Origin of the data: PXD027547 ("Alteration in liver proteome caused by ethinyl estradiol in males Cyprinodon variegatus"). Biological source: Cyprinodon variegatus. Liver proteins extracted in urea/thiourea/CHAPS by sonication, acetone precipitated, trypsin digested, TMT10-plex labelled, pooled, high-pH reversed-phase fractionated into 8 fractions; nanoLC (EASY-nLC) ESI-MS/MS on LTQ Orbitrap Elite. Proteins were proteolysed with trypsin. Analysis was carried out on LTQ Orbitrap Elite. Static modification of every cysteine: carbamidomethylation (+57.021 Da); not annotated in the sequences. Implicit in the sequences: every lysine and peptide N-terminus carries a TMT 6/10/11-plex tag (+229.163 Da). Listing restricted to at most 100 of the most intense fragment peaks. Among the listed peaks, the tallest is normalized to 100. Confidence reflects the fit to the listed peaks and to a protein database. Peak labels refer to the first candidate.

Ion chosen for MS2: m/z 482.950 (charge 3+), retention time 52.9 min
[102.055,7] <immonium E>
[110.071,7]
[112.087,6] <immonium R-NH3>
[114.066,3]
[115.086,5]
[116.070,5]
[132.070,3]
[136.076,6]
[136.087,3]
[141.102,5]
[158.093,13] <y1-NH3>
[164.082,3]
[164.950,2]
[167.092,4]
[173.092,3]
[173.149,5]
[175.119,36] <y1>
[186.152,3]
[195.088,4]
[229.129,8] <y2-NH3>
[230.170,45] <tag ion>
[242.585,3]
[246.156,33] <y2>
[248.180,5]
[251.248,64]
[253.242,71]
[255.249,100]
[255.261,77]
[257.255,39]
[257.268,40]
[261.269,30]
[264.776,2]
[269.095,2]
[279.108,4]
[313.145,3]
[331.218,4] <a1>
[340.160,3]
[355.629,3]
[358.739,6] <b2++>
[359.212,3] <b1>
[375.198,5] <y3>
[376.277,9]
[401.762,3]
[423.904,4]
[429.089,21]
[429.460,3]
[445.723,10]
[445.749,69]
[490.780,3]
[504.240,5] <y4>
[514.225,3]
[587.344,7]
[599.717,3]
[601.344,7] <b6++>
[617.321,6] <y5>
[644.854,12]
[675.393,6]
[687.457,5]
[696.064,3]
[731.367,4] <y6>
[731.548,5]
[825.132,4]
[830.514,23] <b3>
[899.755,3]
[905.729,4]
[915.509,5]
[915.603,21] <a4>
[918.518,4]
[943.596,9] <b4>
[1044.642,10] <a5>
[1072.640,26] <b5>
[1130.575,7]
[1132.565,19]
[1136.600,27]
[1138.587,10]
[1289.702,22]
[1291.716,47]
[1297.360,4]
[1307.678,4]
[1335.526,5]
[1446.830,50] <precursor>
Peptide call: EKNLEEAR (0.99)
Chemical formula: C56[13C]8H109N15[15N]2O20
Share of listed intensity explained: 28%
Precursor neutral mass: 1445.828 Da
Order not shown by the fragments: none